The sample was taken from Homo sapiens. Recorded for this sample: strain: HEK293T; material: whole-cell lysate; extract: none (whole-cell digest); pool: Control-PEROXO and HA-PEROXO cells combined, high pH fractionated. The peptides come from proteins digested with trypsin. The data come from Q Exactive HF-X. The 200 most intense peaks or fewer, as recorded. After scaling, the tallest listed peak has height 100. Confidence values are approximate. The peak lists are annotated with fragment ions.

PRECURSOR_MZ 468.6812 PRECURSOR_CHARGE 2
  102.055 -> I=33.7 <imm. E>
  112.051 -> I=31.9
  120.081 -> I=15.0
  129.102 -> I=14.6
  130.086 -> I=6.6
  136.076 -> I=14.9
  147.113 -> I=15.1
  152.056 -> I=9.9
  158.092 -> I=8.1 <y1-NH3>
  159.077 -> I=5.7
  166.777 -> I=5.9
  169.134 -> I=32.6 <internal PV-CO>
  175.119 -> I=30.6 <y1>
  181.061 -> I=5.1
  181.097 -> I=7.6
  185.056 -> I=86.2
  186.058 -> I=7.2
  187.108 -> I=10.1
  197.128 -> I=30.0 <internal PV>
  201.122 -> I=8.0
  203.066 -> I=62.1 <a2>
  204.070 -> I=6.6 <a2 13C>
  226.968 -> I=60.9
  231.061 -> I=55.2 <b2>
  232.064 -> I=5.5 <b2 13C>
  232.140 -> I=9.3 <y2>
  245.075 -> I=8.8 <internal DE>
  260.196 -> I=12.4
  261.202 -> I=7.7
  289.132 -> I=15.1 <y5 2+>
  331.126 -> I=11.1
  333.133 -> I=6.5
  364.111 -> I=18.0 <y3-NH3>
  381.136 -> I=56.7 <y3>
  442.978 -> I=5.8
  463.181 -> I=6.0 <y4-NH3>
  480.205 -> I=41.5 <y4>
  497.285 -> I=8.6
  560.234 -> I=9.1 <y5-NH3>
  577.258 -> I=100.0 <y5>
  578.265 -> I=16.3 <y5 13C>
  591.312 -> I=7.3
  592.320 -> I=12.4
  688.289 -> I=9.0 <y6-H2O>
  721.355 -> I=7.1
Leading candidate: DDEPVC[+45.9877]GR [0.99]
Modified residues: methylthio (MMTS) blocking on C6; Matched intensity: 59%; Bonds covered: 6 of 7; Protein match: Adipocyte plasma membrane-associated protein (APMAP, Q9HDC9); Neutral mass: 935.348 Da; Stretches of unproven order: none